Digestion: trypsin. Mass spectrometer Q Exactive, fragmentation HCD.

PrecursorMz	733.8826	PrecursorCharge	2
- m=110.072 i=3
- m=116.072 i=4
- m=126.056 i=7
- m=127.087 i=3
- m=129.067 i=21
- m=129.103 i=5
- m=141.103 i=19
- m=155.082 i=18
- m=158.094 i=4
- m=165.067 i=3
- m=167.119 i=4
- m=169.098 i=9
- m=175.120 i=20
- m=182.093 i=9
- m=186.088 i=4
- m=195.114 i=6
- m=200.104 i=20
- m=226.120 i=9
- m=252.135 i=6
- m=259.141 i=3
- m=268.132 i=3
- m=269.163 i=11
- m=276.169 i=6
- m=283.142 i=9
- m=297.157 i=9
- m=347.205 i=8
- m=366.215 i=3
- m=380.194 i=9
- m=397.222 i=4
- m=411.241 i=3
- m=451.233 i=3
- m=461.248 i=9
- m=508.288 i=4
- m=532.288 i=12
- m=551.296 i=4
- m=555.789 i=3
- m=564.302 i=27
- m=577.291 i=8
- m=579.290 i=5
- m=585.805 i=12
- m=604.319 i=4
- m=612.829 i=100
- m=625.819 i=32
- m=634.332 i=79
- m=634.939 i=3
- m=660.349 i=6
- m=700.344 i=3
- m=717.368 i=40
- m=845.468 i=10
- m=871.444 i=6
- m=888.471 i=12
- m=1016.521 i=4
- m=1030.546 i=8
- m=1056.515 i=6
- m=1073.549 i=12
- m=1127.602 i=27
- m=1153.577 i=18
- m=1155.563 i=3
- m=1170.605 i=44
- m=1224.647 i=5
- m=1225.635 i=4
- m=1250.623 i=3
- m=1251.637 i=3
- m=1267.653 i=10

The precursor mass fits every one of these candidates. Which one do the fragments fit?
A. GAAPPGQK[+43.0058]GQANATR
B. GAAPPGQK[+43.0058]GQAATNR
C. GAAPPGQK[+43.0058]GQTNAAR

A, i.e. GAAPPGQK[+43.0058]GQANATR. b and y ions matched to peaks: 19 for A, 17 for B and 16 for C.

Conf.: fairly confident
Peak labels:
* 127.09 = PG-28 internal
* 129.07 = b2
* 141.10 = AP-28 internal
* 155.08 = PG internal
* 158.09 = y1-17
* 167.12 = PP-28 internal
* 169.10 = AP internal
* 175.12 = y1
* 182.09 = b3-18
* 186.09 = GQ internal
* 195.11 = PP internal
* 200.10 = b3
* 252.14 = PPG internal
* 259.14 = y2-17
* 269.16 = a4
* 276.17 = y2
* 283.14 = PGQ internal
* 297.16 = b4
* 347.21 = y3
* 380.19 = PPGQ internal
* 451.23 = b6
* 461.25 = y4
* 532.29 = y5
* 551.30 = a7
* 577.29 = y11-17^2+
* 579.29 = b7
* 585.81 = y11^2+
* 625.82 = y12-17^2+
* 634.33 = y12^2+
* 660.35 = y6
* 700.34 = y7-17
* 717.37 = y7
* 871.44 = y8-17
* 888.47 = y8
* 1016.52 = y9
* 1056.52 = y10-17
* 1073.55 = y10
* 1153.58 = y11-17
* 1170.61 = y11
* 1250.62 = y12-17
* 1251.64 = y12-17 M+1
* 1267.65 = y12